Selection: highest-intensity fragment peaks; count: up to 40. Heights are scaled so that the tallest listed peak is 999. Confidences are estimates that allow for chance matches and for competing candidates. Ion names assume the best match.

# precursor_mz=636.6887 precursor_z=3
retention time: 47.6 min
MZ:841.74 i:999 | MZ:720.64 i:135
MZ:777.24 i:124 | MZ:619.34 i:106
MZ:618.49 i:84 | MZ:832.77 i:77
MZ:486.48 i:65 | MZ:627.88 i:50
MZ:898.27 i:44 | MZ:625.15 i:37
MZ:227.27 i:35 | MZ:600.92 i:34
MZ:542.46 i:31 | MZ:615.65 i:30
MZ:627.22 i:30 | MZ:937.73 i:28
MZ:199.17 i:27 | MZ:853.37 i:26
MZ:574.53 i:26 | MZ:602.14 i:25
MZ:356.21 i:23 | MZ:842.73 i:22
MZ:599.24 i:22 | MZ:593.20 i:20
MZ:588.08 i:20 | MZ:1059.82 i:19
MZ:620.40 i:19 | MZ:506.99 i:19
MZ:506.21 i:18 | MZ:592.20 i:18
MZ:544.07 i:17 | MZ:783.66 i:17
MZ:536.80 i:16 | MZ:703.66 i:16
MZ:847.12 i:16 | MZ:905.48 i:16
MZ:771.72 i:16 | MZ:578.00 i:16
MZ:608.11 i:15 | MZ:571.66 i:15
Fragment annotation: 486.48 is y8^2 | 720.64 is y12^2 | 777.24 is y13^2 +I | 841.74 is y14^2 +E | 898.27 is y15^2 +I | 599.24 is y15^3 | 227.27 is b2 +II | 356.21 is b3 +E | 937.73 is b8 | 199.17 is a2
Possible peptides: {"IIEINRPTPQTLEVER": 0.90}
Mods: none | Theoretical neutral mass: 1907.0476 Da | Error: -1.8 ppm | Intensity explained: 63% | Cleavages seen: 5 of 15 | Organism: Butyrivibrio fibrisolvens | Precursor neutral mass: 1907.044 Da | Order not fixed by the main ion series: N5-T8, P9-R16

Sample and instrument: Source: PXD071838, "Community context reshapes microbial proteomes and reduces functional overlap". Seven gut bacterial species were grown in YCFA medium with wheat straw fiber or fructose as single cultures, pairwise cultures and four-member consortia to test how community partners reshape each species' proteome. Cell pellets and culture supernatants were profiled by GeLC-MS/MS or fractionated shotgun proteomics. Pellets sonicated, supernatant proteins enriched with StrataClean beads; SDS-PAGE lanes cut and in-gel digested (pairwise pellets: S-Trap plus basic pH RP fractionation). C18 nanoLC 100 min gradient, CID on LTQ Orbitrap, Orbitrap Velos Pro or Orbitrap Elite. Proteolysis: trypsin. MS2 fragmentation method: CID. The fragment scans are low resolution (about ±0.5 m/z).